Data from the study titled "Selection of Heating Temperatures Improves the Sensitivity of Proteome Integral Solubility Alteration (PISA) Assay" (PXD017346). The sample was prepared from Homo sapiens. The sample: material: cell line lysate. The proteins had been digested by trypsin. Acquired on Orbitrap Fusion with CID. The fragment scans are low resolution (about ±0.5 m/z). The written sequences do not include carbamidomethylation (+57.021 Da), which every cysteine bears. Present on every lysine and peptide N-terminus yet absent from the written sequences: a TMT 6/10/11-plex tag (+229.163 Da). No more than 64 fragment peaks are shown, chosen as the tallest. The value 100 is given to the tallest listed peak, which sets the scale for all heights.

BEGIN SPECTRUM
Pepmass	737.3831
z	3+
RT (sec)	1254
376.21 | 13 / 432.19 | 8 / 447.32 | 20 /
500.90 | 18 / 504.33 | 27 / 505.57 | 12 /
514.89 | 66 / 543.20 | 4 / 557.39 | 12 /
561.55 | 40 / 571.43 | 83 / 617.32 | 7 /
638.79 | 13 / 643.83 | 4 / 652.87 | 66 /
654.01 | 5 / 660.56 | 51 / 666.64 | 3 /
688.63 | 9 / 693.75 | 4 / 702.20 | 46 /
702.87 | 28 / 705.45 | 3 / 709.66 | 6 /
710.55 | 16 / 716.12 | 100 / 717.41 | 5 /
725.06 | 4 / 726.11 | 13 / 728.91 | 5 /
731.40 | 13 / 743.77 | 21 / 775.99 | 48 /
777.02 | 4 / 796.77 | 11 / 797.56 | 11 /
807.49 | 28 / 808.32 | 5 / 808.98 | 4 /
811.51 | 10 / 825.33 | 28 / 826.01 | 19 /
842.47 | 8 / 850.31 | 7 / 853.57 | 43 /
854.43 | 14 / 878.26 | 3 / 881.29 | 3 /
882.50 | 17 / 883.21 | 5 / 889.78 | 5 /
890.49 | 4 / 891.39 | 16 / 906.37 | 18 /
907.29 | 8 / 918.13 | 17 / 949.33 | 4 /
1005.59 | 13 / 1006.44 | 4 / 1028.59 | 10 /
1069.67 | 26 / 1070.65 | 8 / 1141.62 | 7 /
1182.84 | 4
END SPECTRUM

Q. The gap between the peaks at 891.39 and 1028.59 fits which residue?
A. The observed gap, 137.20, agrees with the residue mass of histidine (H), 137.06.

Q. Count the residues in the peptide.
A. Its length is 15 residues.

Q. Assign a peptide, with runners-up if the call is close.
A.
#1 SDCLGEHLYVM[Oxidation]VNAK (confidence 0.99)

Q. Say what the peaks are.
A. 716.12 -> y10-18^2+, 571.43 -> b8^2+, 652.87 -> b9^2+, 514.89 -> b7^2+, 660.56 -> y4 or y9^2+, 775.99 -> b11^2+, 702.20 -> b10^2+, 561.55 -> y3, 807.49 -> y5, 825.33 -> b12^2+, 1069.67 -> y7, 447.32 -> y2, 906.37 -> y6, 882.50 -> b13^2+, 918.13 -> b14^2+, 891.39 -> b6, 376.21 -> y1, 731.40 -> parent-18^3+, 1028.59 -> b7, 432.19 -> b2, 1070.65 -> y7 isotope, 907.29 -> y6 isotope, 1141.62 -> b8, 808.32 -> y5 isotope, 643.83 -> b9-18^2+, 1182.84 -> y8, 725.06 -> y10^2+, 705.45 -> b4

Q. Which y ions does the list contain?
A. y1, y2, y3, y5, y6, y7, y8 and y10.

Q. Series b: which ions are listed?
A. b2, b4, b6, b7, b8, b9, b10, b11, b12, b13 and b14.

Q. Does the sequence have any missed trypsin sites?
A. None.

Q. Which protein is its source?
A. Methylosome subunit pICln (CLNS1A, P54105), residues 71 to 85.